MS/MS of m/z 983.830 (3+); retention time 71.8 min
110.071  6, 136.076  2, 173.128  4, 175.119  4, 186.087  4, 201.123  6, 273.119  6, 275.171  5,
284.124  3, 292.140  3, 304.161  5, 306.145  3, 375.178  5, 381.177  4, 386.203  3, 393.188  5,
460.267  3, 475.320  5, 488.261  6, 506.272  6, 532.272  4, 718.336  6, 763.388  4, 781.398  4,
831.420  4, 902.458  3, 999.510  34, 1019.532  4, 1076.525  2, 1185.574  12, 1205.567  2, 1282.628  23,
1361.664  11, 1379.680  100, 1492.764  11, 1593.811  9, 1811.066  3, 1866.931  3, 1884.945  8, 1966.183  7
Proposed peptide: LSGQYAAVFGAPGHTLPPGEPALGEVEER, near certain, 99%
Modifications: none
Elemental formula: C132H201N35O42
Calculated mass: 2948.4668 Da
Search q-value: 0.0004
Order not shown by the fragments: L1-S2, G3-Q4, Y5-A11, P12-H14, G19-E20, G24-E25, V26-E27
Annotation:
110.071  6 [imm. H], 136.076  2 [imm. Y], 173.128  4 [a2], 175.119  4 [y1], 186.087  4 [GQ internal], 201.123  6 [b2], 273.119  6 [SGQ internal], 275.171  5 [none],
284.124  3 [PGE internal], 292.140  3 [PGH internal], 304.161  5 [y2], 306.145  3 [YAA internal], 375.178  5 [none], 381.177  4 [PPGE internal], 386.203  3 [b4], 393.188  5 [PGHT internal],
460.267  3 [none], 475.320  5 [none], 488.261  6 [none], 506.272  6 [PGHTL internal], 532.272  4 [y4], 718.336  6 [y6], 763.388  4 [none], 781.398  4 [none],
831.420  4 [y7], 902.458  3 [y8], 999.510  34 [y9], 1019.532  4 [none], 1076.525  2 [none], 1185.574  12 [y11], 1205.567  2 [none], 1282.628  23 [y12],
1361.664  11 [y13-H2O], 1379.680  100 [y13], 1492.764  11 [y14], 1593.811  9 [y15], 1811.066  3 [none], 1866.931  3 [y18-H2O], 1884.945  8 [y18], 1966.183  7 [none]

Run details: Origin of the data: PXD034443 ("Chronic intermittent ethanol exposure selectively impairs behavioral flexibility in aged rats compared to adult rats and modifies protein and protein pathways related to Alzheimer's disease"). Sample from Rattus norvegicus. Digested with trypsin. Mass spectrometer used: Q Exactive HF.